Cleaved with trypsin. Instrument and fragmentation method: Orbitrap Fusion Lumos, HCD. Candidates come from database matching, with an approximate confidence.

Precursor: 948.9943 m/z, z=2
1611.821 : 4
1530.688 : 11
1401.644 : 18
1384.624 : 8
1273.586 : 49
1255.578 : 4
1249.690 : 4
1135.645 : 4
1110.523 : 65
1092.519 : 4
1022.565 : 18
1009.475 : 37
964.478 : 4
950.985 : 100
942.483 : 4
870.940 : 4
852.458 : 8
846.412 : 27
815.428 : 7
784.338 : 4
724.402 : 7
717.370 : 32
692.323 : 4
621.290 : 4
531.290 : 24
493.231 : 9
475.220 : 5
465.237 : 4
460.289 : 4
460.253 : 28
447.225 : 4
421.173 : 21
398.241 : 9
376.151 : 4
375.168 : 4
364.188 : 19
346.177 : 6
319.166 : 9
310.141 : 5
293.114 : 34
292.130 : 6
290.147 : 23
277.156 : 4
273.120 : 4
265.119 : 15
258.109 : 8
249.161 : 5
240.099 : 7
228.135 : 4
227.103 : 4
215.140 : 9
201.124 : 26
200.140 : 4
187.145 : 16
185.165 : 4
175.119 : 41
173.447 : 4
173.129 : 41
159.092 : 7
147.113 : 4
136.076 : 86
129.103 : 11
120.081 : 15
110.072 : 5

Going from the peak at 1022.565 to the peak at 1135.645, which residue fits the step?
Spacing 113.080 -> leucine or isoleucine (L/I), residue mass 113.084.

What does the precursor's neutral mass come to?
It comes to 1895.974 Da, via (m/z − 1.00728) × 2.

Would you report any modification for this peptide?
The answer is no.

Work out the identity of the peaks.
175.12 y1, 460.29 y4, 724.40 y6, 852.46 y7, 1022.57 y9, 1135.65 y10, 1249.69 y11, 215.14 b2, 187.15 a2, 398.24 internal NLGL, 120.08 imm F, 136.08 imm Y

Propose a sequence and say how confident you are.
1) TLFNGDNLGLQTYSVVR	high, 99%
Probable co-eluting peptide: SLYEQYTYEWAGIDR, 2+, precursor 947.44. Ions: 201.12 b2, 290.15 y2, 364.19 b3, 460.25 y4, 493.23 b4, 531.29 y5, 621.29 b5, 717.37 y6, 846.41 y7, 1009.48 y8, 1110.52 y9, 1273.59 y10, 1401.64 y11, 1530.69 y12